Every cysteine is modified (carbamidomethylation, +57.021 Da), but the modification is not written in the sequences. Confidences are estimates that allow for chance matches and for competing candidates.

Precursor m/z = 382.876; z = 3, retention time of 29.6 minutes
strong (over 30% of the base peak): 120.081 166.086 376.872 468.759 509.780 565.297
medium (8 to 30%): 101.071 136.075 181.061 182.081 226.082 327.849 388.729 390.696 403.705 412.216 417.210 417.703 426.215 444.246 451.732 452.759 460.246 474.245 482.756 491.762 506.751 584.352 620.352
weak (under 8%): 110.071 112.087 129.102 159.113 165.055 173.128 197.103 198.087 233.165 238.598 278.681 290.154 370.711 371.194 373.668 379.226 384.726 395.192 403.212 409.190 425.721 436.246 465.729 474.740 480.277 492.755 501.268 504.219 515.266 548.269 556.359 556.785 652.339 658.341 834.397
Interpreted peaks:
166.09,y1+ +F
620.35,y6+
388.73,y7++ +R
452.76,y8++ +Q
509.78,y9++ +N
444.25,y8-NH3++
501.27,y9-NH3++
226.08,b2-NH3+
390.70,b7-NH3++
425.72,b8-H2O++
426.22,b8-NH3++
482.76,b9-NH3++
101.07,a1+
376.87,precursor-H2O+++
112.09,R-NH3 immonium
120.08,F immonium
Top candidate: QNQRGGRALF [99%]
Molecular formula: C48H79N19O14
Share of listed intensity explained: 49%
Cleavages seen: 5 of 9
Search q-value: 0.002
Protein match: Ferritin light chain (FTL, P02792)
Protein's organism: Homo sapiens
Precursor neutral mass: 1145.606 Da
Order not fixed by the main ion series: G5-L9

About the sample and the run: The sample was obtained from Homo sapiens. Sample conditions: material: prefrontal cortex, sarkosyl-insoluble filament extract; clinical group: FTLD-TDP type C; extract: sarkosyl-insoluble, chymotrypsin digest; fraction: 3. Protease used: chymotrypsin. Tandem mass spectra were obtained on Q Exactive Plus by means of HCD fragmentation.